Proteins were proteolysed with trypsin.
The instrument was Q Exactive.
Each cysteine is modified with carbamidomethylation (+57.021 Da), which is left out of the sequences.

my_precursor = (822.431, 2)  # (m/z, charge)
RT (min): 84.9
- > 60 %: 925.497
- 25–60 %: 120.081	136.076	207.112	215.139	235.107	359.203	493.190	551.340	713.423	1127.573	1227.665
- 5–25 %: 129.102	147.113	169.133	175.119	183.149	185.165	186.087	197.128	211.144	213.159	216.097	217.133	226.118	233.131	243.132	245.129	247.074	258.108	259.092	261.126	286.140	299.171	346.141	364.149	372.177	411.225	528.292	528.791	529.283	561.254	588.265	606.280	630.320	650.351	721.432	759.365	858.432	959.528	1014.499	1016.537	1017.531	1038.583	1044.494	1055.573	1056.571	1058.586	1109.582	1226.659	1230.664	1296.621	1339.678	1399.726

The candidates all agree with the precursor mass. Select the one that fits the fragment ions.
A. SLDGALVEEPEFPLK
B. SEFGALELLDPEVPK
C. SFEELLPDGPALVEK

C, that is, SFEELLPDGPALVEK. The number of matched b and y ions is 1 for A, 2 for B and 8 for C.

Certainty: confident, 99%
Ion assignments: immonium F at 120.081 | y1-H2O at 129.102 | y1 at 147.113 | a2 at 207.112 | int GPA at 226.118 | b2 at 235.107 | b3-H2O at 346.141 | b3 at 364.149 | int EEL at 372.177 | b4 at 493.190 | b5-H2O at 588.265 | b5 at 606.280 | y7 at 713.423 | y9 at 925.497 | y10 at 1038.583